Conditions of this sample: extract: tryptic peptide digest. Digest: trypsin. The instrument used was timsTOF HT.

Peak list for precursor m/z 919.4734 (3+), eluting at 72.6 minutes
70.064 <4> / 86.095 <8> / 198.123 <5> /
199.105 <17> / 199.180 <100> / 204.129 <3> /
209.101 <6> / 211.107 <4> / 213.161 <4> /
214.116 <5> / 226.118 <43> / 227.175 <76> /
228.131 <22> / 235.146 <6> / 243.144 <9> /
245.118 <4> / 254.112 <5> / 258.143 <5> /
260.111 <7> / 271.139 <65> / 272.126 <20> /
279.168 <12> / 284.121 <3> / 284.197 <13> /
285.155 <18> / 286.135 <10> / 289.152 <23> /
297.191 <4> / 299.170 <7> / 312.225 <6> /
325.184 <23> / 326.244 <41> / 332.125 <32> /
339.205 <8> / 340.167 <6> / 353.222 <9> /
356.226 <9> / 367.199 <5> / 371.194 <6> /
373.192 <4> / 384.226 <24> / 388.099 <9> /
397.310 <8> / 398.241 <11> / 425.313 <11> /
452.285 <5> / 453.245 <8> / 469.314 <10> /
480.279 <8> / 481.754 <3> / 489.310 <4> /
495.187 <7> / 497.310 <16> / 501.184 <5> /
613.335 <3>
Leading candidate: LLGNVLVC(cam)VLAHHFGHDFNPQVQAA - 80%
Explained peaks: 199.180 -> a(2), 227.175 -> b(2), 271.139 -> y(3)-H2O, 384.226 -> internal LGNV, 289.152 -> y(3), 272.126 -> y(3)-NH3, 285.155 -> internal LGN, 497.310 -> b(5), 284.197 -> b(3), 398.241 -> b(4), 469.314 -> a(5), 86.095 -> Imm-L/I, 453.245 -> internal PQVQ, 480.279 -> b(5)-NH3, 371.194 -> y(4)-NH3, 70.064 -> Imm-P, 373.192 -> internal LVC(cam), 613.335 -> y(6)